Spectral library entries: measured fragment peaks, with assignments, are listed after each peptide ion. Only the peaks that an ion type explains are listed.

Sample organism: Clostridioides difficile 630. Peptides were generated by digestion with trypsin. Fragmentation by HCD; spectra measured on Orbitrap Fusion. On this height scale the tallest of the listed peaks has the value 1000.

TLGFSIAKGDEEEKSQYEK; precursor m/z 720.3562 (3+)
147.113:50 = y1
171.113:22 = int LG
173.128:49 = int SI-CO
177.102:65 = int GF-CO
183.113:33 = int SI-H2O
187.144:1000 = a2
200.140:67 = int AK
201.123:65 = int SI
205.097:44 = int GF
215.139:194 = b2
216.098:24 = int SQ
258.145:45 = y2-H2O
272.161:133 = b3
276.156:35 = y2
292.129:117 = int QY
405.211:23 = int LGFS
439.218:69 = y3
567.278:24 = y4
636.298:26 = y5-H2O
654.309:121 = y5
671.293:42 = y11 2+
726.832:22 = y12-NH3 2+
735.344:93 = y12 2+
761.857:23 = y13-H2O 2+
770.861:129 = y13 2+
782.406:63 = y6
827.402:68 = y14 2+
862.408:26 = y15-NH3 2+
870.919:114 = y15 2+
911.444:50 = y7
944.457:42 = y16 2+
963.950:30 = y17-H2O 2+
964.455:55 = y17-NH3 2+
972.966:223 = y17 2+
1040.488:47 = y8
1169.535:36 = y9
1284.551:28 = y10
1323.571:29 = y11-H2O
1341.580:203 = y11
1469.687:52 = y12
1540.721:57 = y13
Assignment confidence: near certain